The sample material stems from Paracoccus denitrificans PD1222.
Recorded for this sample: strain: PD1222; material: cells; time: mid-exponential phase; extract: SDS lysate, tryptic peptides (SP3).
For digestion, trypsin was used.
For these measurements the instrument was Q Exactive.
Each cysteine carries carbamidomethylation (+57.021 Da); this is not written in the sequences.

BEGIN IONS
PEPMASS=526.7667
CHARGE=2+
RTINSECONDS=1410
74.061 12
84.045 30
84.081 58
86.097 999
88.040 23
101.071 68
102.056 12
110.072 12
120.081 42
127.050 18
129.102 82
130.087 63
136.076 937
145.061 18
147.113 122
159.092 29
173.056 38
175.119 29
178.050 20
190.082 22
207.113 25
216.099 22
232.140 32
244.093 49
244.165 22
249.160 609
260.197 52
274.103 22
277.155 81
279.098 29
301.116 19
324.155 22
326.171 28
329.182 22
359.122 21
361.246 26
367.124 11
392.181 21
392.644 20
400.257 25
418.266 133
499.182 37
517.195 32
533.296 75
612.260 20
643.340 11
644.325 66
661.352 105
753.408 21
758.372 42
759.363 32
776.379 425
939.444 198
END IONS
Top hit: LYDQDGTLK (high)
PTMs: none
Error: +0.2 ppm
Intensity explained: 90%
Bond coverage: 8 of 8
Protein: 3-mercaptopyruvate sulfurtransferase (Pden_0631, A1AZP9)
Residues: 210-218
Species: Paracoccus denitrificans
Order taken from the database: none
Ion assignments:
147.113,y1 +K
260.197,y2 +L
361.246,y3 +T
418.266,y4 +G
533.296,y5 +D
661.352,y6 +Q
776.379,y7 +D
939.444,y8 +Y
277.155,b2 +LY
392.181,b3 +D
129.102,y1-H2O
130.087,y1-NH3
400.257,y4-H2O
643.340,y6-H2O
644.325,y6-NH3
758.372,y7-H2O
249.160,a2
145.061,internal-DG-CO
173.056,internal-DG
216.099,internal-DQ-CO
244.093,internal-DQ
274.103,internal-DGT
279.098,internal-YD
301.116,internal-QDG
359.122,internal-DQD
74.061,Imm-T
84.045,Imm-Q-NH3
84.081,Imm-K-NH3
86.097,Imm-L/I
88.040,Imm-D
101.071,Imm-Q
136.076,Imm-Y